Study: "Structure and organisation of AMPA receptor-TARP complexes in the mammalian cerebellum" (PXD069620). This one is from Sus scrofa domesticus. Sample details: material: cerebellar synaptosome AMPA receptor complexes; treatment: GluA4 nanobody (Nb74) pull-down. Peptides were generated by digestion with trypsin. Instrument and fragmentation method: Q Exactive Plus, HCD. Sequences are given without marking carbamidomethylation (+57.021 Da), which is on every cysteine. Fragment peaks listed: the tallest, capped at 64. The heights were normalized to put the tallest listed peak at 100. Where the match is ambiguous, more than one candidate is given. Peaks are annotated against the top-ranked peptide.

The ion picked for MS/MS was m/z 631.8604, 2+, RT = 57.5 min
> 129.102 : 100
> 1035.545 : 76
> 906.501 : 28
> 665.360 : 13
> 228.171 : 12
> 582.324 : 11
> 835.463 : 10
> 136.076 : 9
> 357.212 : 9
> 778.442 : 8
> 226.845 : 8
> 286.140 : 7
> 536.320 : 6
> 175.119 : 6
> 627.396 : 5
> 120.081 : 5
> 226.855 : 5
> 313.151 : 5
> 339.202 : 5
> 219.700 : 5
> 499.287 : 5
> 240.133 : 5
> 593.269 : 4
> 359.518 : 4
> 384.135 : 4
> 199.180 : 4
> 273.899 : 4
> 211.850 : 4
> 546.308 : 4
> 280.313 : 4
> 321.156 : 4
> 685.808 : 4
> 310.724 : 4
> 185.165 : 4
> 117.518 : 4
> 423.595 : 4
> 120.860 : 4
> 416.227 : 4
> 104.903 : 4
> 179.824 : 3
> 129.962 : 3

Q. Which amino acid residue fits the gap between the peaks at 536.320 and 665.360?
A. The spacing comes out at 129.040. That corresponds to glutamate (E), residue mass 129.043.

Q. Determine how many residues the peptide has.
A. It contains 11 residues.

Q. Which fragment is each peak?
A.
175.119 → y_1
536.320 → y_4
665.360 → y_5
778.442 → y_6
835.463 → y_7
906.501 → y_8
1035.545 → y_9
582.324 → y_10++
228.171 → b_2
357.212 → b_3
339.202 → b_3-H2O
120.081 → immonium F

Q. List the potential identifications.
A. VKEAGIEITFR
Probability correct: 99%
Next best: -

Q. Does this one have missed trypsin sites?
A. The missed-cleavage count is 1, with no cut after K2.

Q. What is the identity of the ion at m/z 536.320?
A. m/z 536.320 is due to y_4, that is, the last 4 residues (ITFR), charge 1+.

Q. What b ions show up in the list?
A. b2 and b3.